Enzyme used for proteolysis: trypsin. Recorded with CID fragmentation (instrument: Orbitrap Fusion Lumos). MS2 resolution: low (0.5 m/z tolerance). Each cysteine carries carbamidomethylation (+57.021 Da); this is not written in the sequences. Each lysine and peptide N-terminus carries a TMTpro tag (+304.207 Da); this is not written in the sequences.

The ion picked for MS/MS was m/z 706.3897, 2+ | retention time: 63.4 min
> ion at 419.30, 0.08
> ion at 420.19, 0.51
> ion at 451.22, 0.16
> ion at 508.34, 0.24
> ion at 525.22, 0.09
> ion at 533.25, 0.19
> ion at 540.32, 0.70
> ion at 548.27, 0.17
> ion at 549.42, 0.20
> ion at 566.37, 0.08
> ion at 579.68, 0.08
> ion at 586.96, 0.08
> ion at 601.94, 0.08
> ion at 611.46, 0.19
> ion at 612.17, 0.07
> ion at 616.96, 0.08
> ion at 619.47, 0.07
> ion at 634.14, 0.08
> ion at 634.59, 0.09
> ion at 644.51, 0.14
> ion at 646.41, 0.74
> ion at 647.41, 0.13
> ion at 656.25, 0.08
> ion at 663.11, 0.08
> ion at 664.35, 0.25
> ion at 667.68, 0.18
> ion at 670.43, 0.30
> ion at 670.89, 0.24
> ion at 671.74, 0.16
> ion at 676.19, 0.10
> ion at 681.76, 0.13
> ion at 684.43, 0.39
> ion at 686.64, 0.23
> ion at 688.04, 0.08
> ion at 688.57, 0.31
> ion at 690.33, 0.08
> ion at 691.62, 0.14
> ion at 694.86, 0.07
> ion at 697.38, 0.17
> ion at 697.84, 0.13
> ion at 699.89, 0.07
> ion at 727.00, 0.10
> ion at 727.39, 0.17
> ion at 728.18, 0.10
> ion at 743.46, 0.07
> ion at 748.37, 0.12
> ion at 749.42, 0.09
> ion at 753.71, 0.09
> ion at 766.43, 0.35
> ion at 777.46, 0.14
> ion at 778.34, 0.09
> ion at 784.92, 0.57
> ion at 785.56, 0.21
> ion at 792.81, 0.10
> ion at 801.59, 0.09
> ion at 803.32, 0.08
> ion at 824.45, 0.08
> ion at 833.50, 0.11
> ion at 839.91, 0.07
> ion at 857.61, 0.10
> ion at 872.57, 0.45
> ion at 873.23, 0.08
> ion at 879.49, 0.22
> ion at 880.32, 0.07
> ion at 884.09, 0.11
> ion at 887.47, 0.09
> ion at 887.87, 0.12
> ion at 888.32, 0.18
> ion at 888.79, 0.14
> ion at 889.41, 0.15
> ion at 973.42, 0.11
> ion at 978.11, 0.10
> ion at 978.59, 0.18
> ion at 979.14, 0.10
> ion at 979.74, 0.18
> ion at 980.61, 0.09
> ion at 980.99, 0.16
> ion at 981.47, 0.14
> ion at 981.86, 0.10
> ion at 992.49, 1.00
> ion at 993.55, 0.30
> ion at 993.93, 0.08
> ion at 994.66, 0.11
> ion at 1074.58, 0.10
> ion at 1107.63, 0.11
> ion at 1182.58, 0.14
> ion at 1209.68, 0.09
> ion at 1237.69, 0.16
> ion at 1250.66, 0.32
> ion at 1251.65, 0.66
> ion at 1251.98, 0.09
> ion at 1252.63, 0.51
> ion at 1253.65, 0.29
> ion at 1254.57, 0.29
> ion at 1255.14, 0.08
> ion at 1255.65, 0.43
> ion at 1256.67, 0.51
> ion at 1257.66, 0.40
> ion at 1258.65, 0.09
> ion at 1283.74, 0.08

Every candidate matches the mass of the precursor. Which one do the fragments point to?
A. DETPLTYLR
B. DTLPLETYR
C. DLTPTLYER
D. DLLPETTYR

Option D: DLLPETTYR.

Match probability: 99%
Fragment annotation: 420.19 [b1] | 533.25 [b2] | 540.32 [y4] | 646.41 [b3] | 647.41 [b3 iso1] | 697.38 [precursor-H2O++] | 743.46 [b4] | 748.37 [y6-H2O] | 766.43 [y6] | 872.57 [b5] | 879.49 [y7] | 880.32 [y7 iso1] | 992.49 [y8] | 993.55 [y8 iso1] | 1074.58 [b7] | 1237.69 [b8]